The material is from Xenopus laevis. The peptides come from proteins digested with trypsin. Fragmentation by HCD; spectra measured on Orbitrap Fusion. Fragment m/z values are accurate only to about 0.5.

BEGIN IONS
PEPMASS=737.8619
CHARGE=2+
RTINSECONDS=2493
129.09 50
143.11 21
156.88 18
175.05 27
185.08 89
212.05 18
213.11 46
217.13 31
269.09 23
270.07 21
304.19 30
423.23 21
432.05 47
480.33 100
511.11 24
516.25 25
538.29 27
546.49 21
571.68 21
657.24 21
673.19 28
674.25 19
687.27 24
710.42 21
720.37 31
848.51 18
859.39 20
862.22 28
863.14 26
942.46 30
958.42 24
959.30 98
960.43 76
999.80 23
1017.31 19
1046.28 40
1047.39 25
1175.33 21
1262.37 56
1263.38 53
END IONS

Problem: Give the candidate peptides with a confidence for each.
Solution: {"VISESPPDQFEAR": 0.99}

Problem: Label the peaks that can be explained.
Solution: 480.33 = y_8++, 959.30 = y_8, 185.08 = a_2, 960.43 = y_8 iso1, 1262.37 = y_11, 1263.38 = y_11 iso1, 432.05 = y_7++, 213.11 = b_2, 1046.28 = y_9, 862.22 = y_7, 175.05 = y_1, 1047.39 = y_9 iso1, 516.25 = b_5, 1175.33 = y_10, 710.42 = b_7, 156.88 = y_1-H2O

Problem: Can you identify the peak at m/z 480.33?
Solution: Peak m/z 480.33 -> y_8++: the last 8 residues (PPDQFEAR), charge 2+.

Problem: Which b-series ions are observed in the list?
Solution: b2, b5 and b7.

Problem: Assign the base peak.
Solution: m/z 480.33 is identified as y_8++, representing the last 8 residues (PPDQFEAR), charge 2+.

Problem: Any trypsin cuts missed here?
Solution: No site was missed.